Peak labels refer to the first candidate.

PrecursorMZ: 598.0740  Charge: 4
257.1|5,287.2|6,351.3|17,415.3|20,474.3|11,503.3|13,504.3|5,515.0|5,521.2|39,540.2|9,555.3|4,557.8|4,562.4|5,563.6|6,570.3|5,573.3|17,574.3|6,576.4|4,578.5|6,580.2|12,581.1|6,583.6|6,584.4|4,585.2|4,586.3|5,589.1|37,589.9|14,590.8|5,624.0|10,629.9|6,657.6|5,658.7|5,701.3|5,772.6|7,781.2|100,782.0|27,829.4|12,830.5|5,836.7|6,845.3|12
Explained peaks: y4 (503.3); y14²⁺ (781.2); y14³⁺ (521.2); y15²⁺ +Q (845.3); b5 (474.3); b6 +V (573.3); b6²⁺ (287.2); b7 +Q (701.3); b7²⁺ (351.3); b8 +Q (829.4); b8²⁺ (415.3); b6-H2O (555.3); y4 M+1 (504.3); b6 M+1 (574.3); b8 M+1 (830.5)
Possible peptides:
#1 HPAPAVQQPFINKASNSVLQSR (90%)
Mods: none
Chemical formula: C105H169N33O31
Calculated mass: 2388.2662 Da
Precursor mass error: +0.3 ppm
Cleavages seen: 5 of 21
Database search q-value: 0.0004

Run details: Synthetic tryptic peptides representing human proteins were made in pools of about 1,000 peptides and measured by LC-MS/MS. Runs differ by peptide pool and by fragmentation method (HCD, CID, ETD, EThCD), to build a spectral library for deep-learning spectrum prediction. Experimental condition: run type: standard; material: synthetic tryptic peptide pool. Which instrument and fragmentation? Orbitrap Fusion ETD and CID. Fragment m/z values are accurate only to about 0.5. The sample consists of synthetic peptides.